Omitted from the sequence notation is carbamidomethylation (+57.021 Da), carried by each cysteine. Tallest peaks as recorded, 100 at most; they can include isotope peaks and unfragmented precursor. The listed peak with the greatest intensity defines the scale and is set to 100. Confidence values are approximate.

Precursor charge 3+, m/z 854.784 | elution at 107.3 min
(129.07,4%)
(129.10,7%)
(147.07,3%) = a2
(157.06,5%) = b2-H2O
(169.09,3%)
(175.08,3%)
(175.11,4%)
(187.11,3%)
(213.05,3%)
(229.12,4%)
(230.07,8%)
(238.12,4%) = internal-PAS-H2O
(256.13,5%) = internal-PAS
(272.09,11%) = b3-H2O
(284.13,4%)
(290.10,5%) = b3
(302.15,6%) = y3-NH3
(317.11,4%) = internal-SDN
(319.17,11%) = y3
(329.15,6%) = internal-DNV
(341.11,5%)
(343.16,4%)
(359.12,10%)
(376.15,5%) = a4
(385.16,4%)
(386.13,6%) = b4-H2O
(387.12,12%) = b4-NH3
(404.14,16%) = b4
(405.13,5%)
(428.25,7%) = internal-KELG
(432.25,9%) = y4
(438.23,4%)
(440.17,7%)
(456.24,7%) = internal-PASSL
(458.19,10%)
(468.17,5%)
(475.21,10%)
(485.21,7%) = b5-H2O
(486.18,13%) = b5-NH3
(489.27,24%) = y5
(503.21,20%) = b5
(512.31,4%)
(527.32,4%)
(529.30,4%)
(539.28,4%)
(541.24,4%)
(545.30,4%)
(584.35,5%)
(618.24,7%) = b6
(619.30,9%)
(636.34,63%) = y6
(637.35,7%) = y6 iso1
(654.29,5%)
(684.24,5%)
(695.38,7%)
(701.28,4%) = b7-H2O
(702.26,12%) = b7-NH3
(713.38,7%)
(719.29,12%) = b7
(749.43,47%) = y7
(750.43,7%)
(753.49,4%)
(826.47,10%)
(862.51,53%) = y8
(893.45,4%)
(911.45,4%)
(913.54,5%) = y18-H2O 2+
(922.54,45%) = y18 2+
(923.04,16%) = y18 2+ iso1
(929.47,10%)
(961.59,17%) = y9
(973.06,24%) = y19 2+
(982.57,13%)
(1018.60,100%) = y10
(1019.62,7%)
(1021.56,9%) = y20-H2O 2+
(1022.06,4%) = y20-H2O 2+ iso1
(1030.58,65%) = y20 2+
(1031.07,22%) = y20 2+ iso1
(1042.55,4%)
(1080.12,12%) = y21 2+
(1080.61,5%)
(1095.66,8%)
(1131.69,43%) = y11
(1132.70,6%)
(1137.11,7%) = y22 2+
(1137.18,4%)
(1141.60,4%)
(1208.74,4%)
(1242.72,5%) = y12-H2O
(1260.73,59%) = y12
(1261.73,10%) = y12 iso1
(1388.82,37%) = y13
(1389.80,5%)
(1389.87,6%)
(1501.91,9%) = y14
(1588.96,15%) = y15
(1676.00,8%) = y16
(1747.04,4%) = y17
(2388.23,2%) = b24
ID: SSDNVDTPASSLKELGVLIFGIGSR - confident, 99%
Molecular formula: C111H184N30O39
Calculated monoisotopic mass: 2561.3337 Da
Matched intensity: 77%
Bond coverage: 21 of 24
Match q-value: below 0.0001
Stretches of unproven order: S1-D3, G23-S24

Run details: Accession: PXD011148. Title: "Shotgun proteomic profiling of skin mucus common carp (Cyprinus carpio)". Sample species: Cyprinus carpio. The sample: material: skin mucus; treatment: non-exposed control; group: non-exposed control. Proteins were proteolysed with trypsin. The spectra were recorded on TripleTOF 5600.